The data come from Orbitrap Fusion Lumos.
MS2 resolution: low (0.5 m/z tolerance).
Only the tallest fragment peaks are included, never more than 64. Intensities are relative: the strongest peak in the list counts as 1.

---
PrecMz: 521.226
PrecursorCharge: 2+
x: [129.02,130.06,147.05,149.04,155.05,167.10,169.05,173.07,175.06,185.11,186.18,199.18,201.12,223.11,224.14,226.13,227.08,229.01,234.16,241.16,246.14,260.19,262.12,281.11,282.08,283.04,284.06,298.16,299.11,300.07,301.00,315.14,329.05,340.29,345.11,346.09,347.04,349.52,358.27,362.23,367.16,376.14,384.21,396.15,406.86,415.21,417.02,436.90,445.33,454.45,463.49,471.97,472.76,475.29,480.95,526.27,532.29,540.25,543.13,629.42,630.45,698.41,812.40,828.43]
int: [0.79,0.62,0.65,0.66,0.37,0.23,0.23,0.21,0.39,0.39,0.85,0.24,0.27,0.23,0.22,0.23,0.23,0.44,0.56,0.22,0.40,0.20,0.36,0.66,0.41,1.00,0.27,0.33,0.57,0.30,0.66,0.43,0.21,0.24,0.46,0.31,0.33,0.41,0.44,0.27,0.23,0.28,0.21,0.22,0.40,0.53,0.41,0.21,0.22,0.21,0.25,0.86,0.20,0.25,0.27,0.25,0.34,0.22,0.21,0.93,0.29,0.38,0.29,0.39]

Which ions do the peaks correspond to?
{"147.05": "y1", "234.16": "y2", "246.14": "b2", "315.14": "b3-H3PO4", "362.23": "y3", "396.15": "b3-NH3", "471.97": "p-H3PO4 2+", "475.29": "y4", "532.29": "y5", "629.42": "y6", "630.45": "y6 isotope", "698.41": "y7-H3PO4", "812.40": "y8-H3PO4"}

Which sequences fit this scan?
MNS(ph)PGLQSK, probability 99%

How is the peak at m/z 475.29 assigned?
Peak m/z 475.29 -> y4: the last 4 residues (LQSK), charge 1+.

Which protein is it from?
Citron Rho-interacting kinase (Cit, P49025), residues 1456 to 1464.